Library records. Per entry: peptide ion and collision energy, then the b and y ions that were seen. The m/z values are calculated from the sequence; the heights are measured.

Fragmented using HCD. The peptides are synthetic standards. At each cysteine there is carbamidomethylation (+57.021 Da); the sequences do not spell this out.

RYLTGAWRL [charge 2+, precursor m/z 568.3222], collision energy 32
502.775 999 b(8)²⁺
662.362 999 b(6)
703.389 500 y(6)
816.473 500 y(7)
848.441 500 b(7)
979.536 749 y(8)

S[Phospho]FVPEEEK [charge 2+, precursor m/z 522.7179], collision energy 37
147.113 60 y(1)
276.155 100 y(2)
315.074 50 b(2)
405.198 120 y(3)
414.142 50 b(3)
534.241 90 y(4)
631.293 999 y(5)
730.362 120 y(6)

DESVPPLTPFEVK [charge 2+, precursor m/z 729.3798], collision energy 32
147.113 40 y(1)
245.077 270 b(2)
246.181 70 y(2)
332.109 230 b(3)
465.768 110 y(8)²⁺
514.295 779 y(9)²⁺
619.345 170 y(5)
720.393 70 y(6)
833.477 40 y(7)
930.529 160 y(8)
1027.582 999 y(9)
1213.683 10 y(11)

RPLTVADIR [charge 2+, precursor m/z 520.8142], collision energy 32
175.119 60 y(1)
288.203 999 y(2)
753.425 729 b(7)
866.509 10 b(8)
884.520 60 y(8)

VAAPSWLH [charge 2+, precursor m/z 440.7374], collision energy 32
156.077 589 y(1)
171.113 999 b(2)
242.150 90 b(3)
269.161 270 y(2)
320.166 460 y(5)²⁺
355.685 30 y(6)²⁺
455.240 100 y(3)
542.272 270 y(4)
639.325 450 y(5)
710.362 160 y(6)
781.399 110 y(7)

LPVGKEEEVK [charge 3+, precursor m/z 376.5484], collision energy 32
147.113 559 y(1)
211.144 80 b(2)
246.181 549 y(2)
375.224 120 y(3)
381.206 110 y(6)²⁺
409.716 619 y(7)²⁺
459.251 490 y(8)²⁺
504.266 230 y(4)
507.777 240 y(9)²⁺
633.309 460 y(5)
761.404 120 y(6)
818.425 999 y(7)
917.494 270 y(8)

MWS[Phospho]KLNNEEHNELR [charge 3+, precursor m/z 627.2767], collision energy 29
175.119 270 y(1)
288.203 739 y(2)
318.127 490 b(2)
334.677 480 y(5)²⁺
399.199 230 y(6)²⁺
417.246 190 y(3)
485.125 130 b(3)
520.741 200 y(8)²⁺
531.289 589 y(4)
542.220 80 b(8)²⁺
577.763 599 y(9)²⁺
634.305 999 y(10)²⁺
668.347 879 y(5)
698.352 649 y(11)²⁺
781.852 230 y(12)²⁺
796.814 110 b(12)²⁺
797.390 500 y(6)
926.433 140 y(7)
1040.476 130 y(8)
1154.518 160 y(9)
1267.603 100 y(10)

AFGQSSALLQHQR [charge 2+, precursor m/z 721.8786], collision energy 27
219.113 250 b(2)
303.178 290 y(2)
404.193 250 b(4)
440.236 629 y(3)
520.286 250 y(9)²⁺
568.295 719 y(4)
584.315 220 y(10)²⁺
612.826 999 y(11)²⁺
681.379 689 y(5)
794.463 380 y(6)
865.500 410 y(7)
952.532 490 y(8)
1039.564 919 y(9)
1224.644 400 y(11)